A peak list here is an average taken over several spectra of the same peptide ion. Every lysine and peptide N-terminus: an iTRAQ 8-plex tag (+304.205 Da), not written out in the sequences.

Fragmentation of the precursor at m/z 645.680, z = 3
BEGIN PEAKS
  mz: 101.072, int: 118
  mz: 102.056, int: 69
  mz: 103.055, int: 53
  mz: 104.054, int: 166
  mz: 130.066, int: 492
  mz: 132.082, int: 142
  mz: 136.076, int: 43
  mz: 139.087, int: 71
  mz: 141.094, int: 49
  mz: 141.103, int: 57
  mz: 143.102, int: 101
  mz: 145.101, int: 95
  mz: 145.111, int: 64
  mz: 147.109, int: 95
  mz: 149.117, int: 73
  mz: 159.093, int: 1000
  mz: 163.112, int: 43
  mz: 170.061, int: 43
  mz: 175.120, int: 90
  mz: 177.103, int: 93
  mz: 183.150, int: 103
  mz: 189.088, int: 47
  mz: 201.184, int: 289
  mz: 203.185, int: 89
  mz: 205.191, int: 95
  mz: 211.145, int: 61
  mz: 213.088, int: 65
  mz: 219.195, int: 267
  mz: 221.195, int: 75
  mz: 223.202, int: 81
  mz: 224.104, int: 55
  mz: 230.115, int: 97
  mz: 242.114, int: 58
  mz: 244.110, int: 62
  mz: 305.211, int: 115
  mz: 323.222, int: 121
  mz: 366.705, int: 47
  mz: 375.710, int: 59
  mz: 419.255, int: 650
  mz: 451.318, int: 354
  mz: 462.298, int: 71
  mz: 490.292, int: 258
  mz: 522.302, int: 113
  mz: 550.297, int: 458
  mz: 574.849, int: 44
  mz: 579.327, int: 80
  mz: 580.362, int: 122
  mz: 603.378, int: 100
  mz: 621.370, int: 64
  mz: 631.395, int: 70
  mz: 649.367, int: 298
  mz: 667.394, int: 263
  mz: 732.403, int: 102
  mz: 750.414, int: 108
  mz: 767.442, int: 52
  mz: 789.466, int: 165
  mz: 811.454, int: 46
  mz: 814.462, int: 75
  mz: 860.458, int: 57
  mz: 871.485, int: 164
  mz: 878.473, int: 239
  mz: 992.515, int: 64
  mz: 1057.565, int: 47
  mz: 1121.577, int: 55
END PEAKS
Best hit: NMVTQWGFSEK, 0.99
Theoretical neutral mass: 1934.0181 Da | Share of listed intensity explained: 54%
Peak labels: 159.093 = W immonium, 419.255 = b1+, 550.297 = b2+, 451.318 = y1+, 649.367 = b3+, 667.394 = y3+, 878.473 = b5+, 104.054 = M immonium, 871.485 = y5+, 580.362 = y2+, 101.072 = Q immonium, 305.211 = cleaved tag, 522.302 = a2+, 750.414 = b4+, 732.403 = b4-H2O+, 230.115 = int(TQ), 814.462 = y4+, 102.056 = E immonium, 621.370 = a3+, 244.110 = int(WG), 860.458 = b5-H2O+, 1121.577 = b7+, 1057.565 = y6+

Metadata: The material is from Escherichia coli. The spectra were recorded with HCD fragmentation.